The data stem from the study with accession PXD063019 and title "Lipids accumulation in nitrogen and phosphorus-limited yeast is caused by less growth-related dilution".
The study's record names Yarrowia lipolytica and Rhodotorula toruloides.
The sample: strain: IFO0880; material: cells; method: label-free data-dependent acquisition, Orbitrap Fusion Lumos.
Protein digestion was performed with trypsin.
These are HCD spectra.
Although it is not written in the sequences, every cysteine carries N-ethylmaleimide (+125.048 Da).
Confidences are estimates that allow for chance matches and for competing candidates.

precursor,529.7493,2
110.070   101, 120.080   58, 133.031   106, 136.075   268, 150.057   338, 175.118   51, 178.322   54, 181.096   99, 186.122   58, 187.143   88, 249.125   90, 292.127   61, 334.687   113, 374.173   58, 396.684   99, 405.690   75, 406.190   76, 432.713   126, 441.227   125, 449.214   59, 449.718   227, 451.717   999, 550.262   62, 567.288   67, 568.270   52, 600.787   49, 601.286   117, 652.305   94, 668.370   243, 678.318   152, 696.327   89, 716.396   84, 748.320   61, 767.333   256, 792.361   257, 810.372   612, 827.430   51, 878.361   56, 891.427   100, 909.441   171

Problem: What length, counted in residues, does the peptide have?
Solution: Its length is 9 residues.

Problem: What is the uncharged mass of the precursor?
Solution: Computed: 1057.484 Da. Method: (m/z − 1.00728) × 2.

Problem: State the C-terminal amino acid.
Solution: M (methionine).

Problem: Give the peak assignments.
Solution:
| m/z | ion |
|---|---|
| 150.057 | y1 |
| 249.125 | y2 |
| 568.270 | b5 |
| 696.327 | b6 |
| 810.372 | b7 |
| 405.690 | b7++ |
| 909.441 | b8 |
| 449.214 | b4-H2O |
| 550.262 | b5-H2O |
| 678.318 | b6-H2O |
| 792.361 | b7-H2O |
| 396.684 | b7-H2O++ |
| 891.427 | b8-H2O |
| 110.070 | Imm-H |
| 406.190 | b7++ M+1 |

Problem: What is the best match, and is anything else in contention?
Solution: ESIHTQNVM
Confidence: almost certain, 99%

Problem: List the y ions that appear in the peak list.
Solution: y1 and y2.

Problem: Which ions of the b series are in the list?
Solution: b5, b6, b7 and b8.

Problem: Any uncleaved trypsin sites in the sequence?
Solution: Count: 0.